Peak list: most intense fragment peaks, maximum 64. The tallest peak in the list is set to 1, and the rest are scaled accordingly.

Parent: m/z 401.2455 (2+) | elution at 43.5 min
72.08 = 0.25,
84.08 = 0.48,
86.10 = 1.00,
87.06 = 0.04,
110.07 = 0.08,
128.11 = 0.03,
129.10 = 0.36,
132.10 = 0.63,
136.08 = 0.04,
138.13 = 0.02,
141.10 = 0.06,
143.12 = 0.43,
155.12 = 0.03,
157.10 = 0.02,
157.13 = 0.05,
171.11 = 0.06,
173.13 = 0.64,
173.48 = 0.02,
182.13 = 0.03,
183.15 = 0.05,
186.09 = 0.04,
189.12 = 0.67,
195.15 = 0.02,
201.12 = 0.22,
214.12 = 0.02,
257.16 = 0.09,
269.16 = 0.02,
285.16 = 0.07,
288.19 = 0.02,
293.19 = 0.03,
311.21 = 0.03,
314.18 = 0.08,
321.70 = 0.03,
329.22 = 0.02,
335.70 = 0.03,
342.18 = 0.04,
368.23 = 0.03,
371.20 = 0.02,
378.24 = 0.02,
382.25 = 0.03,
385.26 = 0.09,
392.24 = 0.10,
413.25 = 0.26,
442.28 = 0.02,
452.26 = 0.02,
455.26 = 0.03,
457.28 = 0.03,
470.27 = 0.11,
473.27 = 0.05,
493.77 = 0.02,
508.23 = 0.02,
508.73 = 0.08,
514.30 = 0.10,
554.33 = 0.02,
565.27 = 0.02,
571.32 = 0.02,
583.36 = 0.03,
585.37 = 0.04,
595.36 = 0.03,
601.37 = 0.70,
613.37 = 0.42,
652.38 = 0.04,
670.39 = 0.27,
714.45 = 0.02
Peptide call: SLKAGGVGL
P(correct): 0.99
PTMs: none; Calculated mass: 800.4756 Da; Precursor mass error: +1.1 ppm; Explained intensity: 78%; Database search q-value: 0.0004; Protein: Helicase-like transcription factor (HLTF, Q14527); Taxon: Homo sapiens; Order not fixed by the main ion series: A4-G5
Fragment ions: 72.08 imm V | 84.08 imm K-NH3 | 86.10 imm L/I | 129.10 GV-CO internal | 132.10 y1 | 157.10 GV internal | 171.11 y2-H2O | 173.13 a2 | 186.09 AGG internal | 189.12 y2 | 201.12 b2 | 214.12 GGV internal | 257.16 KAG internal | 285.16 AGGV internal | 288.19 y3 | 311.21 b3-H2O | 314.18 KAGG internal | 329.22 b3 | 335.70 b8++ | 382.25 b4-H2O | 392.24 parent-H2O++ | 457.28 b5 | 473.27 y6 | 514.30 b6 | 585.37 a7 | 595.36 b7-H2O | 601.37 y7 | 613.37 b7 | 652.38 b8-H2O | 670.39 b8 | 714.45 y8

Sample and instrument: In terms of species, the sample is from Homo sapiens. Sample conditions: run type: fraction series; strain: SK-N-MC expressing HLA-A*02:01; material: cells; health: Ewing sarcoma; treatment: interferon gamma; dose: 100 IU/mL; time: 24 h; extract: HLA class I peptides (bb7.2 immunoprecipitation); fraction: 6. Enzyme field: none; sample not digested. Spectra were recorded on Orbitrap Fusion using HCD fragmentation.